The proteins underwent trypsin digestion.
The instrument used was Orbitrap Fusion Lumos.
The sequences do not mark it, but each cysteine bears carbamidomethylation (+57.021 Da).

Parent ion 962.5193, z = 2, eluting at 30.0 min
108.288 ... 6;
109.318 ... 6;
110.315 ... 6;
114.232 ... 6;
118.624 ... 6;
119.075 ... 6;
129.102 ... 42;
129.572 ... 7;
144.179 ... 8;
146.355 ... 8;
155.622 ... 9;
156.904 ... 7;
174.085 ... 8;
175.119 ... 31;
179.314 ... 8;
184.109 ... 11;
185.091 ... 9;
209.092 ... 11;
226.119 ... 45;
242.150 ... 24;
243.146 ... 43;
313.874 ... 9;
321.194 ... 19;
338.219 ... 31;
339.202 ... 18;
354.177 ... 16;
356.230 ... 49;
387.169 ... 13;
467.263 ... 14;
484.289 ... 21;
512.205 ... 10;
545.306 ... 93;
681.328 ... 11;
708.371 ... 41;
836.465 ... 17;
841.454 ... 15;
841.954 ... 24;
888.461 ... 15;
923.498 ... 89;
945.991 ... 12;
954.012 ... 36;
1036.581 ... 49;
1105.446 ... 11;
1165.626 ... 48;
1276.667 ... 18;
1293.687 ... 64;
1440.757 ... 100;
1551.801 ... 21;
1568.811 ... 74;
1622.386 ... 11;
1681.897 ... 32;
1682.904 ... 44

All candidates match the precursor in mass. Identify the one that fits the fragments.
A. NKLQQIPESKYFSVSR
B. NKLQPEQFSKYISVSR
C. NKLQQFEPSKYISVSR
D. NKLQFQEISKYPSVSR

Candidate D.

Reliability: 99%
Marked peaks: {"175.119": "y1", "185.091": "internal-PS", "226.119": "b2-NH3", "242.150": "internal-LQ", "243.146": "b2", "338.219": "b3-H2O", "339.202": "b3-NH3", "356.230": "b3", "467.263": "b4-NH3", "484.289": "b4", "545.306": "y5", "708.371": "y6", "836.465": "y7", "841.454": "y14++", "841.954": "y14++ iso1", "888.461": "b7", "923.498": "y8", "954.012": "precursor-NH3++", "1036.581": "y9", "1165.626": "y10", "1276.667": "y11-NH3", "1293.687": "y11", "1440.757": "y12", "1568.811": "y13", "1681.897": "y14", "1682.904": "y14 iso1"}